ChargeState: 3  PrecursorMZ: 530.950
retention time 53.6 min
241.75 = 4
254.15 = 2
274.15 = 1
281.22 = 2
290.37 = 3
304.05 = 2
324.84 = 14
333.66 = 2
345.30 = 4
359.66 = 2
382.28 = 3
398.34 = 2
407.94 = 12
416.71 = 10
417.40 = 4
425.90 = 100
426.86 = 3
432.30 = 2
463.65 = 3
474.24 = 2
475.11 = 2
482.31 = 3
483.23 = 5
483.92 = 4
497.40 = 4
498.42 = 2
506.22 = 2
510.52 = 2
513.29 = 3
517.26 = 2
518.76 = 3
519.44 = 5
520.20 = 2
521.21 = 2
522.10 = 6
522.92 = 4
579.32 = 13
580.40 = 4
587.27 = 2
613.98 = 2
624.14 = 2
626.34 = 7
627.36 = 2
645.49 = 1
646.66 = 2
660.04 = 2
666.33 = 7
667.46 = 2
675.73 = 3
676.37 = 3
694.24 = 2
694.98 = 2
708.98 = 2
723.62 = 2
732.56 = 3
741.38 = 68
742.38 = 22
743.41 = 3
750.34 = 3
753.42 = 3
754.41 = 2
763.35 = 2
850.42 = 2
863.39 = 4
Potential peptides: {"RGLAVEDPSSPHGLR": 0.99}
Theoretical neutral mass: 1589.8274 Da | Share of listed intensity explained: 65% | Backbone bonds with an ion: 8 of 14 | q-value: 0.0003 | Measured neutral mass: 1589.828 Da
Peak labels:
241.75 = 4 unassigned
254.15 = 2 unassigned
274.15 = 1 unassigned
281.22 = 2 unassigned
290.37 = 3 unassigned
304.05 = 2 unassigned
324.84 = 14 y6-H2O²⁺
333.66 = 2 unassigned
345.30 = 4 y3
359.66 = 2 unassigned
382.28 = 3 unassigned
398.34 = 2 unassigned
407.94 = 12 unassigned
416.71 = 10 unassigned
417.40 = 4 unassigned
425.90 = 100 y8²⁺
426.86 = 3 unassigned
432.30 = 2 unassigned
463.65 = 3 unassigned
474.24 = 2 unassigned
475.11 = 2 unassigned
482.31 = 3 y4
483.23 = 5 y9²⁺
483.92 = 4 unassigned
497.40 = 4 b5
498.42 = 2 unassigned
506.22 = 2 unassigned
510.52 = 2 unassigned
513.29 = 3 unassigned
517.26 = 2 unassigned
518.76 = 3 unassigned
519.44 = 5 unassigned
520.20 = 2 unassigned
521.21 = 2 unassigned
522.10 = 6 unassigned
522.92 = 4 unassigned
579.32 = 13 y5
580.40 = 4 y5 isotope
587.27 = 2 unassigned
613.98 = 2 unassigned
624.14 = 2 unassigned
626.34 = 7 b6
627.36 = 2 b6 isotope
645.49 = 1 unassigned
646.66 = 2 unassigned
660.04 = 2 unassigned
666.33 = 7 y6
667.46 = 2 y6 isotope
675.73 = 3 unassigned
676.37 = 3 unassigned
694.24 = 2 unassigned
694.98 = 2 unassigned
708.98 = 2 unassigned
723.62 = 2 unassigned
732.56 = 3 unassigned
741.38 = 68 b7
742.38 = 22 b7 isotope
743.41 = 3 unassigned
750.34 = 3 unassigned
753.42 = 3 y7
754.41 = 2 y7 isotope
763.35 = 2 unassigned
850.42 = 2 y8
863.39 = 4 unassigned

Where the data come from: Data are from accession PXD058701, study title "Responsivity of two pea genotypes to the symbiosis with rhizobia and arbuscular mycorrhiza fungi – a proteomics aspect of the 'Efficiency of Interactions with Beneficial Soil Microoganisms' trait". Sample species: Lathyrus oleraceus. Sample conditions: strain: k-3358 (low responsive); material: root; treatment: non-inoculated control; time: 4 weeks growth; medium: non-sterile soil. The protease here was trypsin. The measurements used LTQ Orbitrap as the mass spectrometer and CID for fragmentation. MS2 resolution: low (0.5 m/z tolerance).